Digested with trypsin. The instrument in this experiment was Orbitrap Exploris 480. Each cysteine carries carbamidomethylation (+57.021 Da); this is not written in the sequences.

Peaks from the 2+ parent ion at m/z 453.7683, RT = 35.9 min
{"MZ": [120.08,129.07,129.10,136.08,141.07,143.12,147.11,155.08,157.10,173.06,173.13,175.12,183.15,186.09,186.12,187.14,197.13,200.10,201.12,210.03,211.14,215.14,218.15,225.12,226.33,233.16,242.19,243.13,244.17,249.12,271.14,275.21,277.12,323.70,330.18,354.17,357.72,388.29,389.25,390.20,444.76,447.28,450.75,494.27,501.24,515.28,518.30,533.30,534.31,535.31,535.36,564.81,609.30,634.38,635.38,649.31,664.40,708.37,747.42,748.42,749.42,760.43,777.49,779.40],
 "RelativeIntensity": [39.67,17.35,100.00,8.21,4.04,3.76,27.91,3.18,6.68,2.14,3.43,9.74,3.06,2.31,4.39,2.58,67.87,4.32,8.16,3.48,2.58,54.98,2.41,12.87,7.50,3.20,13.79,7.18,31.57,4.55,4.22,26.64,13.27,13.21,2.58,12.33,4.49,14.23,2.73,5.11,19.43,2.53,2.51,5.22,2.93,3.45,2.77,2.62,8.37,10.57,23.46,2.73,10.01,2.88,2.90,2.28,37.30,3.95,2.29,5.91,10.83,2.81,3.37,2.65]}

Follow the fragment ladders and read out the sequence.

The neutral mass calculated from the precursor m/z 453.7683 and charge 2+ is 905.522 Da.

y ladder as read from the C-terminus, with water plus a proton (19.018) as the base:
y1 147.11: +128.09 = K
y2 275.21: +128.10 = K
y3 388.29: +113.08 = L/I
y4 535.36: +147.07 = F
y5 664.40: +129.04 = E
y6 777.49: +113.09 = L/I
Last y ion to MH+: 129.04 = E

The b series is read from the N-terminus and starts from a proton (1.007):
b2 243.13: +242.12 = possibly E + L/I, or K + N
b 760.43: +517.30 = residues not identified by this step
The whole peptide (MH+ - H2O) lies 128.09 above the last b ion, matching K

The peptide comes out as EIEFLKK, calculated mass 905.522 Da. Telling L from I takes more than these masses.

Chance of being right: 98%
Explained peaks:
- 120.08: imm. F
- 129.10: y1-H2O+
- 147.11: y1+
- 215.14: a2+
- 225.12: b2-H2O+
- 242.19: LK internal
- 243.13: b2+
- 249.12: EF-CO internal
- 275.21: y2+
- 277.12: EF internal
- 323.70: y5-H2O++
- 354.17: b3-H2O+
- 388.29: y3+
- 389.25: y6++
- 390.20: IEF internal
- 444.76: prec-H2O++
- 501.24: b4-H2O+
- 518.30: EFLK internal
- 535.36: y4+
- 664.40: y5+
- 760.43: b6+
- 777.49: y6+